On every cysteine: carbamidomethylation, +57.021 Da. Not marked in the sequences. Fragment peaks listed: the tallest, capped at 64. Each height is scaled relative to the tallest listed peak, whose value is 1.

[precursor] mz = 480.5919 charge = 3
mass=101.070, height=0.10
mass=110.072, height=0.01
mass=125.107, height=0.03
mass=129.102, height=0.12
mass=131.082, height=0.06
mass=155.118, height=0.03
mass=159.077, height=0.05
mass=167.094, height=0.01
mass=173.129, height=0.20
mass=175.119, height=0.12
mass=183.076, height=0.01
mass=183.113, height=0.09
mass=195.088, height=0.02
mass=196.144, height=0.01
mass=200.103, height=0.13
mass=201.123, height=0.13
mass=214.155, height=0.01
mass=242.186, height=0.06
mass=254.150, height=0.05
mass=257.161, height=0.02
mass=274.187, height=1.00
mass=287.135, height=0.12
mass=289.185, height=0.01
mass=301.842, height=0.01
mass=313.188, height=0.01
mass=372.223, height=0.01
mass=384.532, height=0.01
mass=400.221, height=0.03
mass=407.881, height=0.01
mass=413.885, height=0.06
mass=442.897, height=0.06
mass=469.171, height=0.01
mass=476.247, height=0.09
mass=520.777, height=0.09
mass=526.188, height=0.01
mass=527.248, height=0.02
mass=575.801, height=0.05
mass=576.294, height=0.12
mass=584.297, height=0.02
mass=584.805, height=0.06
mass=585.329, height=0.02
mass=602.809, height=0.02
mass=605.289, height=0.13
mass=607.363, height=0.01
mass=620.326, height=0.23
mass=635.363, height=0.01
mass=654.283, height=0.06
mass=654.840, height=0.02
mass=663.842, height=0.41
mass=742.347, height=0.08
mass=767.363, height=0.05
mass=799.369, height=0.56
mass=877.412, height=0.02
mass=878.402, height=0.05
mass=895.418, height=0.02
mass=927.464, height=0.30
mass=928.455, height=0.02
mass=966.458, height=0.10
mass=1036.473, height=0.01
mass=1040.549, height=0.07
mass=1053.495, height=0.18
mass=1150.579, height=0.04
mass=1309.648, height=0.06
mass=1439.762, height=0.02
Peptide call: LSAQLKGHESDVR - 0.99
Mods: none
Chemical formula: C60H102N20O21
Precursor error: +0.7 ppm
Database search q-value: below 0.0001
From protein: Uncharacterized protein (SMACR_01567, A0A8S9A1I9)
Species: Sordaria macrospora
Residues the ladder does not order: S10-D11
Identified fragments:
y1 175.119
y2 274.187
y4 476.247
y5 605.289
y6 742.347
y7 799.369
y8 927.464
y9 1040.549
y9²⁺ 520.777
y10²⁺ 584.805
y11²⁺ 620.326
y11³⁺ 413.885
y12²⁺ 663.842
y12³⁺ 442.897
b2 201.123
b4 400.221
y2-NH3 257.161
y10-H2O²⁺ 575.801
y10-NH3²⁺ 576.294
y12-NH3 1309.648
y12-H2O²⁺ 654.840
b2-H2O 183.113
b3-H2O 254.150
a2 173.129
a4 372.223
p 1439.762
internal SA-CO 131.082
internal SA 159.077
internal GH-CO 167.094
internal GH 195.088
internal AQ 200.103
internal LK 242.186
internal SAQ 287.135
internal AQL 313.188
internal HESD 469.171
immonium Q 101.070
immonium H 110.072

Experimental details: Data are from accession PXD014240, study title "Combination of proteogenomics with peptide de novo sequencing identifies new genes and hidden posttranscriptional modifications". Sample origin: Sordaria macrospora. Conditions of this sample: strain: R19027 (wild type); genotype: wild type; genome: PRJNA391581; material: mycelium; time: 7 days; medium: BMM liquid medium; method: trypsin digestion, pH 8. The peptides come from proteins digested with trypsin.